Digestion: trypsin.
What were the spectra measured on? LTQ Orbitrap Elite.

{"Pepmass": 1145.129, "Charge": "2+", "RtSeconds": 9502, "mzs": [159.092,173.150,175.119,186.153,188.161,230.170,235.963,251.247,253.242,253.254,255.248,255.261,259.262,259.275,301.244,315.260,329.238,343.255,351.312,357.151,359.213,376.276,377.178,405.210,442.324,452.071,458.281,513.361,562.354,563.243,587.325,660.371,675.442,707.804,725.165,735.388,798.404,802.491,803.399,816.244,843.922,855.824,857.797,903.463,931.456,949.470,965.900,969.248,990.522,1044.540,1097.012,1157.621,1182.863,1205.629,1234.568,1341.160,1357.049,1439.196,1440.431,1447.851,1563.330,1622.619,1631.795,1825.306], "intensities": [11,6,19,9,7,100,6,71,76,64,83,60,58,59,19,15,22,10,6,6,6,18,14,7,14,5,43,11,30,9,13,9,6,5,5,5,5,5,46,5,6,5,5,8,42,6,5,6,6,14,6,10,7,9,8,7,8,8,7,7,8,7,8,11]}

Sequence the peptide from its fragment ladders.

The neutral mass calculated from the precursor m/z 1145.129 and charge 2+ is 2288.243 Da.

Reading from the C-terminal end, the y series starts at water plus a proton (19.018):
y1 376.276: +357.258 = K(+229.16)
y2 562.354: +186.078 = W
y3 675.442: +113.088 = L/I
Intact peptide (MH+) less the final y ion: 1613.81 = unidentified residues

b ladder, read from the N-terminal end, beginning with a proton (1.007):
b1 343.255: +342.248 = L/I with the terminal +229.16
b2 458.281: +115.026 = D
b3 587.325: +129.044 = E
b5 803.399: +216.074 = a gap consistent with D + T, or E + S
b6 931.456: +128.057 = Q
b7 1044.540: +113.084 = L/I
b8 1157.621: +113.081 = L/I

Given the precursor mass, the b ion at 1157.621 and the y ion at 675.442 break bonds that are 457.19 apart: unidentified residues

What the steps support is [TMT6plex]-LDE[gap 216.074]QLL[gap 457.19]LWK[TMT6plex]; they leave the rest open. L is written for L/I.

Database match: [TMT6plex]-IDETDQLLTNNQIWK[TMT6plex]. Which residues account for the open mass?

TD weighs 216.075, for the gap of 216.074.
TNNQ weighs 457.192, for the gap of 457.19.
The peptide's calculated mass is 2288.242 Da.

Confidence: 0.99
Peak identities: 376.276 (y1), 562.354 (y2), 675.442 (y3), 343.255 (b1), 458.281 (b2), 587.325 (b3), 803.399 (b5), 931.456 (b6), 1044.540 (b7), 1157.621 (b8), 315.260 (a1), 903.463 (a6), 357.151 (internal NNQ), 159.092 (immonium W), 230.170 (intact tag)